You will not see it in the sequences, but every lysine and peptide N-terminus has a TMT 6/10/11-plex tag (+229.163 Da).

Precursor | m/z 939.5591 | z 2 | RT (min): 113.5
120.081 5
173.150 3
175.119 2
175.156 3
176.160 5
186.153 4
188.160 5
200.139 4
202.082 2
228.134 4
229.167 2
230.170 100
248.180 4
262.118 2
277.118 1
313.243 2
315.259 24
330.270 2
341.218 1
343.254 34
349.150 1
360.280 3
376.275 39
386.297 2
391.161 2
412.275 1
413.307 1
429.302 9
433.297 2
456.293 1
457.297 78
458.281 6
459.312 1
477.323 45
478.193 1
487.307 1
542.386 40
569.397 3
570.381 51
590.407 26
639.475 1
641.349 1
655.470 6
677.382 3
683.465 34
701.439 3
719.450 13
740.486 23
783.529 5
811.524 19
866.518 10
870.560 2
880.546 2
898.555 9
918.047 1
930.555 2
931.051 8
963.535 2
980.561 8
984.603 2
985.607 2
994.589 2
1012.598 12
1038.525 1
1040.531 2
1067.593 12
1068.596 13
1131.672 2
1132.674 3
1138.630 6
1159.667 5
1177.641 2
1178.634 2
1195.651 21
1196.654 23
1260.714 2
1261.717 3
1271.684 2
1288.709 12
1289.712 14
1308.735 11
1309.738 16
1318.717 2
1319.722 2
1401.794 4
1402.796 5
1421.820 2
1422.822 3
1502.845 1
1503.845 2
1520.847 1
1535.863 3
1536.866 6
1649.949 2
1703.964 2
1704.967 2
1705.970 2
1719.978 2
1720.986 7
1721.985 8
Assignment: LNILGASNFEITK (99%)
Modified residues: only the fixed ones
Elemental formula: C80[13C]8H146N18[15N]2O24
Precursor error: +0.5 ppm
Matched intensity: 90%
Order not shown by the fragments: none
Peak assignments:
230.170,whole tag
457.297,b2
570.381,b3
477.323,y2
542.386,a3
376.275,y1
683.465,b4
343.254,b1
590.407,y3
315.259,a1
740.486,b5
1196.654,y9 M+1
1195.651,y9
811.524,b6
1309.738,y10 M+1
1289.712,b10 M+1
719.450,y4
1068.596,y7 M+1
1067.593,y7
1288.709,b10
1012.598,b8
1308.735,y10
866.518,y5
429.302,a2
898.555,b7
980.561,y6
931.051,p-17^2+
1138.630,y8
655.470,a4
1536.866,y12 M+1
1159.667,b9
783.529,a6
1402.796,b11 M+1
120.081,Imm-F
200.139,NI-28 internal
1401.794,b11
228.134,NI internal
1422.822,y11 M+1
1535.863,y12
701.439,y4-18
1261.717,a10 M+1
1132.674,a9 M+1
1131.672,a9
1178.634,y9-17
1421.820,y11
963.535,y6-17
1503.845,b12 M+1
1260.714,a10
994.589,b8-18
985.607,a8 M+1
870.560,a7
930.555,p-18^2+
1271.684,b10-17
391.161,NFE internal
1177.641,y9-18
984.603,a8
880.546,b7-18
202.082,SN internal
262.118,NF internal
478.193,SNFE internal
277.118,FE internal
349.150,SNF internal
1502.845,b12
341.218,NIL internal
459.312,y2-18

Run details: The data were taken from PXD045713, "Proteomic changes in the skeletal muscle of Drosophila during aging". Species sampled: Drosophila melanogaster. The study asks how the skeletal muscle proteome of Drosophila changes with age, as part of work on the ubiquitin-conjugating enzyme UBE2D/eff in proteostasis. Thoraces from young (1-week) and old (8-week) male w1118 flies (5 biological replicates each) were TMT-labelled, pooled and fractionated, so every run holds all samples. Sample details: run type: fraction series; strain: w1118; material: thorax (skeletal muscle), male; mixed conditions: age 1 week and 8 weeks; fraction: 14. Protease: trypsin. Fragmentation: HCD; instrument: Orbitrap Fusion.